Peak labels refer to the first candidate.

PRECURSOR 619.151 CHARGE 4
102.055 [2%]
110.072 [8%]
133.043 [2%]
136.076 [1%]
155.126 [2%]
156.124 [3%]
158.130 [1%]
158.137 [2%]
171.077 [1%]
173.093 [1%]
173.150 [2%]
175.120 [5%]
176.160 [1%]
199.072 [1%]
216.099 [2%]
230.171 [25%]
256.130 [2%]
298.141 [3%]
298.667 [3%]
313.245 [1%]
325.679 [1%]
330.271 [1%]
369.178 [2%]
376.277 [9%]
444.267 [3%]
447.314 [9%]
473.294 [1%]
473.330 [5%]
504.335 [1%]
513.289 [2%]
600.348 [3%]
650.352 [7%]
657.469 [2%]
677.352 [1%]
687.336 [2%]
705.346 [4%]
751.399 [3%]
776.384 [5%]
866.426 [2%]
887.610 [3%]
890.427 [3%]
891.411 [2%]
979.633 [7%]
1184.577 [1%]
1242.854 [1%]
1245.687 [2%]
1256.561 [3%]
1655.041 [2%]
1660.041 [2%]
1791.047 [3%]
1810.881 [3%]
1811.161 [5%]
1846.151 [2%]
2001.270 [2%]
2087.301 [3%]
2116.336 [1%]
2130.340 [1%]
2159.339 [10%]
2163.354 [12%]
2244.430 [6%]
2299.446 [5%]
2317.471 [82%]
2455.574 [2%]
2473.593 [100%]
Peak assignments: {"y(1)": 376.277, "y(2)": 473.330, "y(4)": 887.610, "y(10)": 1660.041, "b(5)": 1242.854, "b(11)": 2001.270, "precursor": 2473.593, "imm. E": 102.055, "cleaved tag": 230.171}
Interpretation: (+229.16)-LNK(+229.16)K(+229.16)AASGEGK(+229.16)PK(+229.16)
Confidence: fairly high
Next best: -
Mods: a TMT 6/10/11-plex tag on the N-terminus, a TMT 6/10/11-plex tag on K3, a TMT 6/10/11-plex tag on K4, a TMT 6/10/11-plex tag on K11 and a TMT 6/10/11-plex tag on K13
Matched intensity: 38%
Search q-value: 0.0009
Protein match: Histone H1.3 (H1-3, P16402)
Observed mass: 2472.575 Da

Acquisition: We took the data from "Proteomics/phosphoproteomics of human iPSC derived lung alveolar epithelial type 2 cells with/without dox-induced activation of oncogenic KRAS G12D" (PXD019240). Sample organism: Homo sapiens. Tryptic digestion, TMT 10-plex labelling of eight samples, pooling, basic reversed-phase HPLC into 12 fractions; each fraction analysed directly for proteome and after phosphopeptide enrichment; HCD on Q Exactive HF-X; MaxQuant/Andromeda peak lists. Proteolysis was carried out with trypsin. Instrument for these spectra: Q Exactive HF-X. Charge deconvolution was applied to those fragments whose charge was readable.